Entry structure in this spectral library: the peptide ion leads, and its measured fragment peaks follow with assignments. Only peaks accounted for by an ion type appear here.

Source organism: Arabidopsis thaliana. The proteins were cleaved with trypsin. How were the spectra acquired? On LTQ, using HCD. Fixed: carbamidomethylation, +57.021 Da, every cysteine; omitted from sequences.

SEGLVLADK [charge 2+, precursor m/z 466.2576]
102.06 [67] = imm(E)
129.10 [173] = y1-H2O+
130.09 [78] = y1-NH3+
143.12 [58] = internal-GL-CO
147.11 [241] = y1+
171.11 [58] = internal-GL
185.17 [90] = internal-LV-CO
189.09 [1000] = a2+
213.16 [113] = internal-LV
217.08 [561] = b2+
256.09 [41] = b3-H2O+
262.14 [219] = y2+
270.18 [222] = internal-GLV
274.10 [283] = b3+
300.15 [65] = internal-EGL
333.18 [332] = y3+
383.26 [54] = internal-GLVL
399.22 [43] = internal-EGLV
446.26 [337] = y4+
545.33 [249] = y5+
658.41 [63] = y6+
715.43 [590] = y7+
ID confidence: 0.99

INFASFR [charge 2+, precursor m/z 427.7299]
120.08 [810] = imm(F)
158.09 [106] = y1-NH3+
175.12 [614] = y1+
200.14 [139] = a2+
211.11 [268] = b2-NH3+
228.13 [529] = b2+
305.16 [84] = y2-NH3+
392.19 [86] = y3-NH3+
409.22 [481] = y3+
480.26 [550] = y4+
627.32 [1000] = y5+
724.34 [267] = y6-NH3+
741.37 [771] = y6+
ID confidence: 0.99